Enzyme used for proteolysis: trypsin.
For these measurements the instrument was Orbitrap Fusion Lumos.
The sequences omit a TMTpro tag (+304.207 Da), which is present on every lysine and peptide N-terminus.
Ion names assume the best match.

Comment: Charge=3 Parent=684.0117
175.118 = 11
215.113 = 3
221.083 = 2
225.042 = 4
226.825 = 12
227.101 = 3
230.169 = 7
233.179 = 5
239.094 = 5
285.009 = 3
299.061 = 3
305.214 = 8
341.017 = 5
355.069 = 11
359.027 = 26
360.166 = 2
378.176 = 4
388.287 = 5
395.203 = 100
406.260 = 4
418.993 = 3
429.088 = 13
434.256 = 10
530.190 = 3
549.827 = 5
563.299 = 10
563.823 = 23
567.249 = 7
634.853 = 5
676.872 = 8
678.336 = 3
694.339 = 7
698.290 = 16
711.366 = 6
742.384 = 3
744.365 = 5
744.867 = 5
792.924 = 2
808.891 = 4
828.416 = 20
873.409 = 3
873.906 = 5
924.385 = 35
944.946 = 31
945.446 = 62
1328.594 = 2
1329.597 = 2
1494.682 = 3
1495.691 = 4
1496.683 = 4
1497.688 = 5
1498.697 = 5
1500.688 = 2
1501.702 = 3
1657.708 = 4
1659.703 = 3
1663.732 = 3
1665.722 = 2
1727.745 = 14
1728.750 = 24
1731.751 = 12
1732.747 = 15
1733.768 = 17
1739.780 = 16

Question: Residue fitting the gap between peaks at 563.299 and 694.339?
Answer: A gap of 131.040 fits methionine (M), residue mass 131.040.

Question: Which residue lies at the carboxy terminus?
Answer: Residue: arginine (R).

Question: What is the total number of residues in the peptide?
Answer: The peptide has 12 residues.

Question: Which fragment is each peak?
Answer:
  175.118 y1
  395.203 y3
  567.249 y5
  698.290 y6
  924.385 y8
  744.365 y10²⁺
  808.891 y11²⁺
  434.256 b1
  563.299 b2
  694.339 b3
  563.823 b4²⁺
  676.872 b6²⁺
  742.384 b7²⁺
  828.416 b9²⁺
  215.113 y2-NH3
  378.176 y3-NH3
  406.260 a1
  678.336 p-NH3³⁺
  227.101 internal PE
  530.190 internal PEMGD
  305.214 cleaved tag
  744.867 y10²⁺ iso1

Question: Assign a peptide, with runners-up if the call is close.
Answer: EEMKPEMGDYGR
Confidence: very high